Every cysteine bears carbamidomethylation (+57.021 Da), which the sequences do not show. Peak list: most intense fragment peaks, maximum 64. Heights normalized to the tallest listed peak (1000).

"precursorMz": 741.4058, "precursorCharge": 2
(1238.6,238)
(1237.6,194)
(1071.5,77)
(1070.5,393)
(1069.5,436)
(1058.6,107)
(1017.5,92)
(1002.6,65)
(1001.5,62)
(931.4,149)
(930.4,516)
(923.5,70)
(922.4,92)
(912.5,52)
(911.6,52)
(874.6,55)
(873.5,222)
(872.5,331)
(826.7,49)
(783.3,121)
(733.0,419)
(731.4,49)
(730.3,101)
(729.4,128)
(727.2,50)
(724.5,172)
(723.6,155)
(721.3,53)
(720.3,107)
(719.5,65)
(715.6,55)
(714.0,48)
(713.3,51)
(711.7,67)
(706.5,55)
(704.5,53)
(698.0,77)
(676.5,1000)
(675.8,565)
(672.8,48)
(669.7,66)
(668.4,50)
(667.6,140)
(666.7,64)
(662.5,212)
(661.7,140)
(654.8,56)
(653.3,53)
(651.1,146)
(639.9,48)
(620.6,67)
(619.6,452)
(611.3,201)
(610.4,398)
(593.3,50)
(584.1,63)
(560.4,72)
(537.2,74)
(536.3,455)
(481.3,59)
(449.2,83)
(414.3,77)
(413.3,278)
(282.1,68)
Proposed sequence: (-17.03)-QKIQEPNTFPAIL [confident]
PTMs: cyclisation to pyroglutamate on the N-terminus
Chemical formula: C69H108N16O20
Calculated mass: 1480.7926 Da
Precursor mass error: +3.0 ppm
Cleavages seen: 6 of 12
From protein: N-acetylglucosamine-6-sulfatase (GNS, P15586)
Position in protein: 124-136
Species: Homo sapiens
Observed mass: 1480.797 Da
Peak assignments: 675.8 b12^2 | 619.6 b11^2 | 1069.5 b9 | 610.4 b5 | 872.5 y8 | 413.3 y4 | 873.5 y8 isotope | 611.3 b5 isotope | 1237.6 b11 | 922.4 b8 | 414.3 y4 isotope | 560.4 y5 | 923.5 b8 isotope | 1001.5 y9 | 481.3 b4 | 593.3 b5-NH3

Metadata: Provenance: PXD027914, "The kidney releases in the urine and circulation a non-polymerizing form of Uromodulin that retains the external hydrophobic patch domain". This sample is of Homo sapiens origin. Sample details: method: Orbitrap Fusion Lumos, chymotrypsin digest, CID. Protein digestion was performed with chymotrypsin. Note that fragmentation was by CID. Expect fragment mass errors of up to 0.5 m/z.